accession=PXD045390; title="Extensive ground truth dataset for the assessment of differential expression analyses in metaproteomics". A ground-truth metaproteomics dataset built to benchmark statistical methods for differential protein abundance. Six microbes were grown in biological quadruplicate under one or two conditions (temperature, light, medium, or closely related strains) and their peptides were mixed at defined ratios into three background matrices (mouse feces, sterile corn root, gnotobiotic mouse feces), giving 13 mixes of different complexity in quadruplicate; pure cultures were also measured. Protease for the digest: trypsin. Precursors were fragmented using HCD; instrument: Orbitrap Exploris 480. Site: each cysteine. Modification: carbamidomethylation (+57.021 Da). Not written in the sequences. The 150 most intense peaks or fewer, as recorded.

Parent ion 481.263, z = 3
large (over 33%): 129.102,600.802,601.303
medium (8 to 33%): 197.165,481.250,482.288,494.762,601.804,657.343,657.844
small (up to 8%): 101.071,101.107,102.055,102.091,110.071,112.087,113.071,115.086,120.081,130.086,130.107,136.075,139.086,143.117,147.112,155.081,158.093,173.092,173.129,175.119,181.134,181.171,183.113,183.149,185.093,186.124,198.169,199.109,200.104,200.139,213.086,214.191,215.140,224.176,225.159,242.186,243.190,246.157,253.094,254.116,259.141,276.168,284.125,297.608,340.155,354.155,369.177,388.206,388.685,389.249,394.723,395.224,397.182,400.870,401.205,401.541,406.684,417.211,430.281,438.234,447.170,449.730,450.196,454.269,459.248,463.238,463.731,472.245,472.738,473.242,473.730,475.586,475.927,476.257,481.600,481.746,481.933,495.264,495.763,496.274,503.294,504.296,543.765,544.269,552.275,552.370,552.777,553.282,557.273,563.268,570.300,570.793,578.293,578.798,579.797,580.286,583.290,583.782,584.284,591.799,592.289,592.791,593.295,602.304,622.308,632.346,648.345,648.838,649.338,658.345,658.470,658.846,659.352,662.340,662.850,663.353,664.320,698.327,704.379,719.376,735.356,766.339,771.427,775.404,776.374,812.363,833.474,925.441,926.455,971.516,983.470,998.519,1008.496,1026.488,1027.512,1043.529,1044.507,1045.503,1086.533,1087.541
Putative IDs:
1. KLPDAERENLTR (prob. 99%)
Calculated monoisotopic mass: 1440.7685 Da | Intensity explained: 67% | Bond coverage: 10 of 11 | Residues whose order the peaks leave open: R7-E8
Annotation:
mz,ion
175.119,y1
276.168,y2
389.249,y3
503.294,y4
394.723,y6(2+)
459.248,y7(2+)
494.762,y8(2+)
552.275,y9(2+)
600.802,y10(2+)
400.870,y10(3+)
657.343,y11(2+)
242.186,b2
454.269,b4
158.093,y1-NH3
259.141,y2-NH3
186.124,y3-H2O(2+)
543.765,y9-NH3(2+)
591.799,y10-H2O(2+)
592.289,y10-NH3(2+)
224.176,b2-H2O
225.159,b2-NH3
101.107,a1
214.191,a2
475.586,prec-NH3(3+)
185.093,int PD-CO
213.086,int PD
215.140,int LT
284.125,int PDA
102.055,imm. E
112.087,imm. R-NH3
243.190,b2 13C
395.224,y6(2+) 13C
401.205,y10(3+) 13C
401.541,y10(3+) 13C2
495.264,y8(2+) 13C
495.763,y8(2+) 13C2
504.296,y4 13C
544.269,y9-NH3(2+) 13C
552.777,y9(2+) 13C
553.282,y9(2+) 13C2
592.791,y10-NH3(2+) 13C
593.295,y10-NH3(2+) 13C2
601.303,y10(2+) 13C
601.804,y10(2+) 13C2
602.304,y10(2+) 13C3
657.844,y11(2+) 13C
658.345,y11(2+) 13C2
658.846,y11(2+) 13C3